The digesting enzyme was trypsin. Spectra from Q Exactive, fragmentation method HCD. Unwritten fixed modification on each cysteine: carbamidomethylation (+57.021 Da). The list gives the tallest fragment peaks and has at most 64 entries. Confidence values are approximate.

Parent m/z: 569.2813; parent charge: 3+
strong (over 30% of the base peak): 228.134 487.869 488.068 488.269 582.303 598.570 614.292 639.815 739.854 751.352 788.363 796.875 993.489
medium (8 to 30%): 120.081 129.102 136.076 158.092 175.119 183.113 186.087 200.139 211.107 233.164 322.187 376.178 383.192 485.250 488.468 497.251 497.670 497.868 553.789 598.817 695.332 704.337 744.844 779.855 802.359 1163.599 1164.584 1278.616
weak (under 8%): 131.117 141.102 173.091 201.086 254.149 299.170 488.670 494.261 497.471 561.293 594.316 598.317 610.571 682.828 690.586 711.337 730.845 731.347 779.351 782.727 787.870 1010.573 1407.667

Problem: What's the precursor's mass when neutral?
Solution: Mass (neutral) 1704.822 Da, computed as (m/z − 1.00728) × 3.

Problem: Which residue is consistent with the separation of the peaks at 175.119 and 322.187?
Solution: gap=147.068; residue=phenylalanine (F); residue mass=147.068

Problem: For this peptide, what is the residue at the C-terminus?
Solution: Arginine, i.e. R.

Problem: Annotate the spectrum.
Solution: 175.119 y1, 322.187 y2, 485.250 y3, 614.292 y4, 751.352 y5, 376.178 y5++, 993.489 y6, 497.251 y6++, 553.789 y7++, 1163.599 y8, 582.303 y8++, 1278.616 y9, 639.815 y9++, 1407.667 y10, 704.337 y10++, 739.854 y11++, 796.875 y12++, 228.134 b2, 299.170 b3, 158.092 y1-NH3, 730.845 y11-H2O++, 731.347 y11-NH3++, 787.870 y12-H2O++, 788.363 y12-NH3++, 211.107 b2-NH3, 695.332 b7-H2O, 200.139 a2, 173.091 AE-CO internal, 186.087 NA internal, 201.086 AE internal, 120.081 imm F, 136.076 imm Y

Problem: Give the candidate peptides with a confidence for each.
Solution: INAEDGLK(gg)HEYFR
Confidence: 99%
Other candidates: none found

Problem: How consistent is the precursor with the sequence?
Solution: Referenced to the computed m/z of 569.2813, the error is +0.1 ppm.

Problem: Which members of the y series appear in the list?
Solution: y1, y2, y3, y4, y5, y6, y7, y8, y9, y10, y11 and y12.

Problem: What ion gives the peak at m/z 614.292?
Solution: Identity of m/z 614.292: y4 - the last 4 residues (EYFR), charge 1+.